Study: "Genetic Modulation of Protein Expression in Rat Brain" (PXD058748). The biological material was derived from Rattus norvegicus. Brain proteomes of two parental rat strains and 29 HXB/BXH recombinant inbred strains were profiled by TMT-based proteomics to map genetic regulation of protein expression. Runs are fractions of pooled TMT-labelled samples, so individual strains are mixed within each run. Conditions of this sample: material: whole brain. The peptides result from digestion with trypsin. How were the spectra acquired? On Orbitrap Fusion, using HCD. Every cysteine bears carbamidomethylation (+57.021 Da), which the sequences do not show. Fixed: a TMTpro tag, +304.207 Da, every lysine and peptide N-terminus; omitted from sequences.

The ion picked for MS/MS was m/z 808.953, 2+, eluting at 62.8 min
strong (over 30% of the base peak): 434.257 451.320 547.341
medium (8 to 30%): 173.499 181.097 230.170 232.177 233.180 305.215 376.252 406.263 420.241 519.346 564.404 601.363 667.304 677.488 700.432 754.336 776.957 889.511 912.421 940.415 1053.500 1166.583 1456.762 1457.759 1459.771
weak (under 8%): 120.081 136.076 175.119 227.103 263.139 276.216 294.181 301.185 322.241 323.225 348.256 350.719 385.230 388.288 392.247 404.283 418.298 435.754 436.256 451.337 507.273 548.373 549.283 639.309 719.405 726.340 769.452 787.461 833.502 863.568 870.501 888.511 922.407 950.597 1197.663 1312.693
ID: DSCSWLLK 99%
Elemental formula: C60[13C]14H119N13[15N]4O20S
Theoretical neutral mass: 1615.8889 Da
Intensity explained: 35%
Order not shown by the fragments: none
Peak assignments:
* 305.215 = intact tag
* 392.247 = a1
* 420.241 = b1
* 451.320 = y1
* 507.273 = b2
* 564.404 = y2
* 639.309 = a3
* 667.304 = b3
* 677.488 = y3
* 726.340 = a4
* 754.336 = b4
* 863.568 = y4
* 912.421 = a5
* 922.407 = b5-H2O
* 940.415 = b5
* 950.597 = y5
* 1053.500 = b6
* 1166.583 = b7
* 1197.663 = y7